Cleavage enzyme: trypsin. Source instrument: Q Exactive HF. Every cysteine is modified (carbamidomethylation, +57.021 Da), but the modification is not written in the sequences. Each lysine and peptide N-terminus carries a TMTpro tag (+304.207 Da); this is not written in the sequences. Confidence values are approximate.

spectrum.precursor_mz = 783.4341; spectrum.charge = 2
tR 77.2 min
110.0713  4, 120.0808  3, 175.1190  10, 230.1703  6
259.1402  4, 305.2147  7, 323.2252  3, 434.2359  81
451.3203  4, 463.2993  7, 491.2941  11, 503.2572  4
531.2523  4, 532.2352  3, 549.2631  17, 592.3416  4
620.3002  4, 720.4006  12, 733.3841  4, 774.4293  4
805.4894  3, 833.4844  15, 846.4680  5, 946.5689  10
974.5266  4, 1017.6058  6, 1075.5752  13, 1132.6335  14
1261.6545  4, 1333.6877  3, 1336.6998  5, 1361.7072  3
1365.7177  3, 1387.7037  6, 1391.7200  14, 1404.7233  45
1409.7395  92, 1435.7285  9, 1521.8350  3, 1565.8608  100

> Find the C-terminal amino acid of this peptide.
Residue: arginine (R).

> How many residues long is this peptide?
The peptide has 11 residues.

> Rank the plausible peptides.
WTQLLAN[+0.9840]SATR
Conf.: high

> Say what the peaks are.
y1: 175.1190
y4: 434.2359
y5: 549.2631
y6: 620.3002
y7: 733.3841
y8: 846.4680
y9: 974.5266
y10: 1075.5752
b1: 491.2941
b2: 592.3416
b3: 720.4006
b4: 833.4844
b5: 946.5689
b6: 1017.6058
b7: 1132.6335
y2-NH3: 259.1402
y5-H2O: 531.2523
y5-NH3: 532.2352
a1: 463.2993
a4: 805.4894
p-H2O++: 774.4293
p: 1565.8608
whole tag: 305.2147

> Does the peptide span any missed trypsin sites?
Missed sites: 0.